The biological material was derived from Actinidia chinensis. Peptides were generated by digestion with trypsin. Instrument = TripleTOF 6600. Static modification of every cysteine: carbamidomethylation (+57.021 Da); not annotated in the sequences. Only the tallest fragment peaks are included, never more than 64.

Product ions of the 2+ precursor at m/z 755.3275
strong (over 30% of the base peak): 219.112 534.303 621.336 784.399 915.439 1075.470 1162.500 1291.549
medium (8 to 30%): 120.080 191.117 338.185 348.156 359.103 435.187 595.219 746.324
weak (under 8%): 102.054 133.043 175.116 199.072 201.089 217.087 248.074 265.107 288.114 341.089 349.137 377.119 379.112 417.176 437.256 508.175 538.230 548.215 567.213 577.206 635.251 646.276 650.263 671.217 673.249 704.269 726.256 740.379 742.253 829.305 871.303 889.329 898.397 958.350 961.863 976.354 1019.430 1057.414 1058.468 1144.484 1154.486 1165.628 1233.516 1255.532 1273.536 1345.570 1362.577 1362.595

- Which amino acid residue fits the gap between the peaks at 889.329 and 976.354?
  The residue mass of serine (S) is 87.032, which matches the gap of 87.025.

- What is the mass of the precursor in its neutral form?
  Mass (neutral) 1508.640 Da, computed as (m/z − 1.00728) × 2.

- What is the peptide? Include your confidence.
  FAESCMYSPVYR, probability 99%

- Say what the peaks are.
  175.116 -> y1+ +R | 338.185 -> y2+ +Y | 437.256 -> y3+ +V | 534.303 -> y4+ +P | 621.336 -> y5+ +S | 784.399 -> y6+ +Y | 915.439 -> y7+ +M | 1075.470 -> y8+ +C | 1162.500 -> y9+ +S | 1291.549 -> y10+ +E | 646.276 -> y10++ | 1362.577 -> y11+ +A | 219.112 -> b2+ +FA | 348.156 -> b3+ +E | 435.187 -> b4+ +S | 595.219 -> b5+ +C | 726.256 -> b6+ +M | 889.329 -> b7+ +Y | 976.354 -> b8+ +S | 1144.484 -> y9-H2O+ | 1273.536 -> y10-H2O+ | 1345.570 -> y11-NH3+ | 417.176 -> b4-H2O+ | 577.206 -> b5-H2O+ | 871.303 -> b7-H2O+ | 958.350 -> b8-H2O+ | 191.117 -> a2+ | 746.324 -> parent-H2O++ | 201.089 -> internal AE | 379.112 -> internal SCM | 102.054 -> immonium E | 120.080 -> immonium F | 133.043 -> immonium C(cam)

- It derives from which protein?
  Malic enzyme (CEY00_Acc29120, A0A2R6PJ19), residues 575 to 586 (other genes whose proteins hold it: 1).

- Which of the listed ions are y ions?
  y1, y2, y3, y4, y5, y6, y7, y8, y9, y10 and y11.

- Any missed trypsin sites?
  None.

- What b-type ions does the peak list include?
  b2, b3, b4, b5, b6, b7 and b8.